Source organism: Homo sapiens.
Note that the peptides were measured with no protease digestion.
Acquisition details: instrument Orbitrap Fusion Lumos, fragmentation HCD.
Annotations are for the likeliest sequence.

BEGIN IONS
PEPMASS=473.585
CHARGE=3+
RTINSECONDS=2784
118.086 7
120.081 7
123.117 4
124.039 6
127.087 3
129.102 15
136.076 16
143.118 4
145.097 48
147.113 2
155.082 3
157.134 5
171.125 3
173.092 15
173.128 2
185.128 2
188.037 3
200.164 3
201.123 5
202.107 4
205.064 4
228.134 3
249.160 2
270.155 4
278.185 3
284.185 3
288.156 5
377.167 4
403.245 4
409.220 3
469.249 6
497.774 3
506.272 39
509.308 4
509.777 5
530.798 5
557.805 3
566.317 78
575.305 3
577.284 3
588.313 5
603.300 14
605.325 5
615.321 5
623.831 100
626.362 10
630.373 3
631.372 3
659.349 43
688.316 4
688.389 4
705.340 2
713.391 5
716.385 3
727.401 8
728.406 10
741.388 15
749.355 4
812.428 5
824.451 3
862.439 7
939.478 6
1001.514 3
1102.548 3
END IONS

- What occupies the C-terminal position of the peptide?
  That is alanine (A).

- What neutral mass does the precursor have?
  1417.733 Da, which is the difference m/z − 1.00728 multiplied by 3.

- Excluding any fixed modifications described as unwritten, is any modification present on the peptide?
  Nope.

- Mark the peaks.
  immonium Y	136.08
a2	145.10
b2-H2O	155.08
b2	173.09
LN internal	228.13
y3	409.22
y4	506.27
y8²⁺	509.78
y9-NH3²⁺	557.81
y9²⁺	566.32
b10-NH3²⁺	575.31
y10-NH3²⁺	615.32
y10²⁺	623.83
y11²⁺	659.35
y6	749.36
y7	862.44
y8-NH3	1001.51

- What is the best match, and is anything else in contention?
  TADLRLNEPRYA
Confidence in the match: firm, 99%

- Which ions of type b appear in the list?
  b2.